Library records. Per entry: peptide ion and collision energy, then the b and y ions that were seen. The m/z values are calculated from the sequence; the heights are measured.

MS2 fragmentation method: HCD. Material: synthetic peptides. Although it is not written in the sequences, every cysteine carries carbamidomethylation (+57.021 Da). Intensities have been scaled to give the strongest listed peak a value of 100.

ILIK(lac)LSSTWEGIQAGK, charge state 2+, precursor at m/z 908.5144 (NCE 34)
147.1128 / 9 y1
204.1343 / 19 y2
227.1754 / 100 b2
275.1714 / 28 y3
340.2595 / 13 b3
403.2299 / 42 y4
516.3140 / 10 y5
540.3755 / 32 b4
573.3355 / 50 y6
653.4596 / 3 b5
702.3781 / 23 y7
888.4574 / 26 y8
989.5051 / 17 y9
1076.5371 / 25 y10
1163.5691 / 78 y11
1276.6532 / 54 y12
1476.7693 / 19 y13
1589.8534 / 6 y14

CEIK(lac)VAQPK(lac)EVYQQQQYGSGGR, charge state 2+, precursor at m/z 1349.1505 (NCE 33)
175.1190 / 14 y1
289.1619 / 14 y3
376.1939 / 7 y4
433.2154 / 22 y5
596.2787 / 32 y6
724.3373 / 14 y7
852.3959 / 18 y8
898.9318 / 13 y15^2+
980.4544 / 30 y9
1108.5131 / 23 y10
1271.5763 / 50 y11
1370.6448 / 17 y12
1499.6874 / 18 y13
1796.8562 / 100 y15
1995.9519 / 11 y17

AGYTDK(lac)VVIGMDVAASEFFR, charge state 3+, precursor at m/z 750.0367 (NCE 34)
129.0659 / 1 b2
175.1190 / 19 y1
292.1292 / 4 b3
322.1874 / 7 y2
343.1689 / 1 y5^2+
354.6636 / 1 b6^2+
393.1768 / 4 b4
404.1978 / 1 b7^2+
414.2060 / 1 y7^2+
453.7320 / 1 b8^2+
469.2558 / 18 y3
508.2038 / 3 b5
510.2740 / 1 b9^2+
538.7848 / 2 b10^2+
598.2984 / 15 y4
685.3304 / 52 y5
708.3199 / 15 b6
756.3675 / 77 y6
807.3883 / 32 b7
827.4046 / 100 y7
906.4567 / 32 b8
926.4730 / 28 y8
928.4666 / 4 y16^2+
1019.5408 / 13 b9
1041.5000 / 29 y9
1076.5623 / 9 b10
1172.5405 / 6 y10
1207.6028 / 2 b11
1229.5619 / 23 y11
1322.6296 / 5 b12
1342.6460 / 6 y12
1441.7144 / 1 y13

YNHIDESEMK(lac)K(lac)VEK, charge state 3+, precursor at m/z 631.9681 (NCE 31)
147.1128 / 78 y1
276.1554 / 52 y2
278.1135 / 11 b2
322.1454 / 5 b5^2+
375.2238 / 60 y3
386.6667 / 20 b6^2+
388.2316 / 40 y5^2+
415.1725 / 52 b3
430.1827 / 20 b7^2+
453.7519 / 8 y6^2+
494.7040 / 1 b8^2+
518.2732 / 3 y7^2+
528.2565 / 24 b4
575.3399 / 81 y4
643.2834 / 41 b5
660.2823 / 5 b10^2+
740.3660 / 1 y11^2+
760.3403 / 2 b11^2+
772.3260 / 33 b6
775.4560 / 100 y5
859.3581 / 13 b7
865.9169 / 1 y13^2+
906.4965 / 68 y6
988.4007 / 39 b8
1035.5391 / 24 y7
1119.4412 / 25 b9
1122.5710 / 10 y8
1319.5573 / 12 b10

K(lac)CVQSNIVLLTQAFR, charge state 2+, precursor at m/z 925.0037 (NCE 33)
175.1190 / 17 y1
322.1874 / 10 y2
393.2245 / 13 y3
521.2831 / 17 y4
622.3307 / 56 y5
735.4148 / 49 y6
848.4988 / 72 y7
947.5673 / 97 y8
1060.6514 / 34 y9
1174.6942 / 46 y10
1261.7263 / 100 y11
1389.7849 / 82 y12
1488.8533 / 62 y13

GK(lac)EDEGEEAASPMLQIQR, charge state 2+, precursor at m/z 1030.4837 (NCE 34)
175.1190 / 34 y1
258.1448 / 48 b2
303.1775 / 18 y2
387.1874 / 16 b3
416.2616 / 19 y3
502.2144 / 8 b4
544.3202 / 15 y4
657.4042 / 13 y5
885.4975 / 100 y7
972.5295 / 73 y8
1043.5667 / 61 y9
1114.6038 / 58 y10
1243.6464 / 44 y11
1372.6890 / 13 y12
1429.7104 / 51 y13
1558.7529 / 16 y14
1673.7799 / 16 y15

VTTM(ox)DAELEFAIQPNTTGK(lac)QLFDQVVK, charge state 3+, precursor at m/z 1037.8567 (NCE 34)
147.1128 / 56 y1
173.1284 / 34 y3^2+
201.1234 / 20 b2
246.1812 / 61 y2
345.2496 / 30 y3
449.2065 / 9 b4
473.3082 / 35 y4
564.2334 / 21 b5
588.3351 / 51 y5
635.2705 / 17 b6
735.4036 / 59 y6
764.3131 / 41 b7
823.9410 / 34 y14^2+
848.4876 / 52 y7
877.3972 / 46 b8
976.5462 / 59 y8
1006.4398 / 83 b9
1153.5082 / 27 b10
1224.5453 / 29 b11
1233.6837 / 68 y10
1334.7314 / 46 y11
1435.7792 / 24 y12
1549.8220 / 12 y13
1646.8748 / 100 y14

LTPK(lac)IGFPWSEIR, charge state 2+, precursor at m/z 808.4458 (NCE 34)
175.1190 / 8 y1
215.1390 / 5 b2
288.2030 / 13 y2
394.2085 / 1 y6^2+
417.2456 / 2 y3
463.7709 / 1 b8^2+
504.2776 / 4 y4
512.3079 / 3 b4
652.8535 / 2 y10^2+
690.3569 / 3 y5
701.3799 / 33 y11^2+
751.9037 / 1 y12^2+
787.4097 / 62 y6
829.4818 / 1 b7
926.5346 / 1 b8
934.4781 / 14 y7
991.4996 / 100 y8
1104.5836 / 85 y9
1304.6997 / 17 y10
1401.7526 / 28 y11

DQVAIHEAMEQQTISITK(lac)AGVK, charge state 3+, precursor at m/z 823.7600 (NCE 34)
147.1128 / 12 y1
244.0928 / 47 b2
246.1812 / 3 y2
303.2027 / 17 y3
343.1612 / 15 b3
374.2398 / 19 y4
414.1983 / 16 b4
432.7141 / 1 b8^2+
527.2824 / 4 b5
562.7557 / 5 b10^2+
574.3559 / 16 y5
626.7850 / 2 b11^2+
664.3413 / 7 b6
675.4036 / 39 y6
741.3381 / 6 b13^2+
788.4876 / 24 y7
793.3839 / 15 b7
864.4210 / 30 b8
875.5197 / 100 y8
971.9988 / 3 y17^2+
988.6037 / 31 y9
995.4615 / 26 b9
1089.6514 / 27 y10
1124.5040 / 35 b10
1217.7100 / 8 y11
1252.5626 / 20 b11
1380.6212 / 6 b12
1481.6689 / 2 b13